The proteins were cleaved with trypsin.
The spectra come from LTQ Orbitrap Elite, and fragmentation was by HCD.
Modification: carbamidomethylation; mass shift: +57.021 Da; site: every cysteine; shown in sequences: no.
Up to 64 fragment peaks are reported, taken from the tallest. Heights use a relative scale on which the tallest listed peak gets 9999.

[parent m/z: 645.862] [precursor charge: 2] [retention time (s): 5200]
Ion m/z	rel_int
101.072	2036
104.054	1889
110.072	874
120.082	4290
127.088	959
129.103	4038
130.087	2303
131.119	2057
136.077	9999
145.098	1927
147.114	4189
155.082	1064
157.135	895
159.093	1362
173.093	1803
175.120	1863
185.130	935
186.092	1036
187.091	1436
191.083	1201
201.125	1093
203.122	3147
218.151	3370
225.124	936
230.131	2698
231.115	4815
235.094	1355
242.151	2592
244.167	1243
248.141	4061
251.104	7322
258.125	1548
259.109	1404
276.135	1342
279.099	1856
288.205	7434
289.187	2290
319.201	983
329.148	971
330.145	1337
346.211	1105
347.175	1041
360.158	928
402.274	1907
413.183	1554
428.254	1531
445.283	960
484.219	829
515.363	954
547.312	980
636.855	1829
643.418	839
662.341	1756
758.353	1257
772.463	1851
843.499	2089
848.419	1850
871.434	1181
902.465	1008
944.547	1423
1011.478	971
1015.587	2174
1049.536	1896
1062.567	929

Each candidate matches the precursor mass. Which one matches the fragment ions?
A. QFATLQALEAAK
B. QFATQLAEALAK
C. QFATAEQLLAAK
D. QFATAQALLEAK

QFATAEQLLAAK, choice C. The matched b and y ions number 8 for A, 8 for B, 12 for C and 8 for D.

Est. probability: 0.99
Peak annotations: 101.072 a1 | 120.082 F immonium | 129.103 y1-18 | 130.087 y1-17 | 147.114 y1 | 201.125 y2-17 | 218.151 y2 | 248.141 a2 | 258.125 b2-18 | 259.109 b2-17 | 276.135 b2 | 289.187 y3 | 329.148 int. AEQ | 330.145 b3-17 | 347.175 b3 | 402.274 y4 | 515.363 y5 | 636.855 precursor-18^2 | 643.418 y6 | 758.353 b7-18 | 772.463 y7 | 843.499 y8 | 871.434 b8-18 | 944.547 y9 | 1015.587 y10
Another precursor seems to contribute: DYYWDVETAK, 2+, precursor 645.29. Ions: 279.099 b2 | 319.201 y3 | 547.312 y5 | 662.341 y6 | 848.419 y7 | 1011.478 y8